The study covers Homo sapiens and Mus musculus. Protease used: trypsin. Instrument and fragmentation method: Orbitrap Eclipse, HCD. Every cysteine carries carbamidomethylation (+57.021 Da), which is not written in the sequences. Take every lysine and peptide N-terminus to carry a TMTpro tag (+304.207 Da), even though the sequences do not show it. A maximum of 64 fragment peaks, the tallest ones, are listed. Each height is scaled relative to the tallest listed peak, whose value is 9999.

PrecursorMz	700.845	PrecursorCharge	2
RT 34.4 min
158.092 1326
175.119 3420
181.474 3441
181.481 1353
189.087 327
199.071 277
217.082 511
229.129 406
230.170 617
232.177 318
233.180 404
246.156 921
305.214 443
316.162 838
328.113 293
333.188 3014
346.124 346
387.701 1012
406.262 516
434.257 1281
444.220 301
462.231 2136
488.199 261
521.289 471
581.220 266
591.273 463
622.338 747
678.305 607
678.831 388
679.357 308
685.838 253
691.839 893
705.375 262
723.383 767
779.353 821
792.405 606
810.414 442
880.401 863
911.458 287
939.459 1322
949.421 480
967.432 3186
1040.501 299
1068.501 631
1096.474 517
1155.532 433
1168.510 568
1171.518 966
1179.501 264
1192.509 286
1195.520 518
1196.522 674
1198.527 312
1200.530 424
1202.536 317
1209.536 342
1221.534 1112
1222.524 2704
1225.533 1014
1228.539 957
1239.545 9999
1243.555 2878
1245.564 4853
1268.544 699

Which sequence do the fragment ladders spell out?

With m/z 700.845 and charge 2+, the precursor has a neutral mass of 1399.675 Da.

y ions: C-terminus first, starting mass water plus a proton (19.018):
y1 175.119: +156.101 = R
y2 246.156: +71.037 = A
y3 333.188: +87.032 = S
y4 462.231: +129.043 = a mass that would fit E
y5 591.273: +129.042 = E
y6 678.305: +87.032 = S
y7 779.353: +101.048 = T
y8 880.401: +101.048 = T
y9 967.432: +87.031 = S
What is left from the last y ion to MH+: 433.25 = E with the terminal +304.21

For the b series, read from the N-terminus and start from a proton (1.007):
b1 434.257: +433.250 = E with the terminal +304.21
b2 521.289: +87.032 = S
b3 622.338: +101.049 = T
b4 723.383: +101.045 = T
b5 810.414: +87.031 = S
b6 939.459: +129.045 = E
b7 1068.501: +129.042 = a mass that would fit E
b8 1155.532: +87.031 = S
Last b ion to MH+ minus water: 227.14 = tentatively A + R, or L/I + N, or Q + V, order unknown

Reading, N- to C-terminus: ESTTSE[129.042]SAR (unresolved stretches are given as masses).

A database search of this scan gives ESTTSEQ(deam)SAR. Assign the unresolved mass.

The gap of 129.042 is Q(deam), calculated 129.043.
Calculated mass 1399.675 Da; observed 1399.675 Da.

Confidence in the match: very strong
Ions assigned: y1-17 158.09, y1 175.12, int(ST) 189.09, int(SE-18) 199.07, int(SE) 217.08, y2-17 229.13, y2 246.16, tag ion 305.21, y3-17 316.16, int(SEQ(deam)-18) 328.11, y3 333.19, int(SEQ(deam)) 346.12, a1 406.26, b1 434.26, y4-18 444.22, y4 462.23, b2 521.29, y5 591.27, b3 622.34, y6 678.31, precursor-18^2 691.84, b4-18 705.38, b4 723.38, y7 779.35, b5-18 792.41, b5 810.41, y8 880.40, a6 911.46, b6 939.46, y9-18 949.42, y9 967.43, a7 1040.50, b7 1068.50, b8 1155.53, b9-17 1209.54